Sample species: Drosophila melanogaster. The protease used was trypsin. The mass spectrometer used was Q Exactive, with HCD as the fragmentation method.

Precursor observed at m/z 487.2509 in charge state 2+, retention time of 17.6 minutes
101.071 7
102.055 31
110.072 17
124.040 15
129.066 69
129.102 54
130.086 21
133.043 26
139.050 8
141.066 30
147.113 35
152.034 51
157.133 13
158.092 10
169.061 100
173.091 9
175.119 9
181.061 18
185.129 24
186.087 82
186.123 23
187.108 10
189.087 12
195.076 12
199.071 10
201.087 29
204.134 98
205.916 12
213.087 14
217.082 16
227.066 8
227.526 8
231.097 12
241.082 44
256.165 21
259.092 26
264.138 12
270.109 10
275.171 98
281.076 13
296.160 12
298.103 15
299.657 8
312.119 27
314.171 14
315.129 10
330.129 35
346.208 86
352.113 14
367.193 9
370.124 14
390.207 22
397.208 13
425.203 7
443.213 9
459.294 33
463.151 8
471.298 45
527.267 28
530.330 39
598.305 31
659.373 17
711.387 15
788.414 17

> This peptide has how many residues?
10 amino acid residues.

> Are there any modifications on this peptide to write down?
No, none to report.

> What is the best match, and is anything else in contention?
GQEEALAAGK
Estimated confidence: 99%
Also possible: none

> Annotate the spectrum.
101.071,Q immonium
102.055,E immonium
129.066,int(AG)
129.102,y1-H2O
130.086,y1-NH3
147.113,y1
157.133,int(AL-CO)
158.092,a2
169.061,b2-NH3
173.091,int(EA-CO)
185.129,int(AL)
186.087,b2
186.123,y2-H2O
187.108,y2-NH3
201.087,int(EA)
204.134,y2
231.097,int(EE-CO)
241.082,int(EE-H2O)
256.165,int(ALA)
259.092,int(EE)
275.171,y3
296.160,int(EAL-H2O)
298.103,b3-NH3
312.119,int(EEA-H2O)
314.171,int(EAL)
315.129,b3
330.129,int(EEA)
346.208,y4
443.213,int(EEAL)
459.294,y5
530.330,y6
659.373,y7
788.414,y8
Probable co-eluting peptide: EDC(+57.02)SEELAHNTR (3+), giving y1 175.119, y3 390.207, y4 527.267, y5 598.305, y6 711.387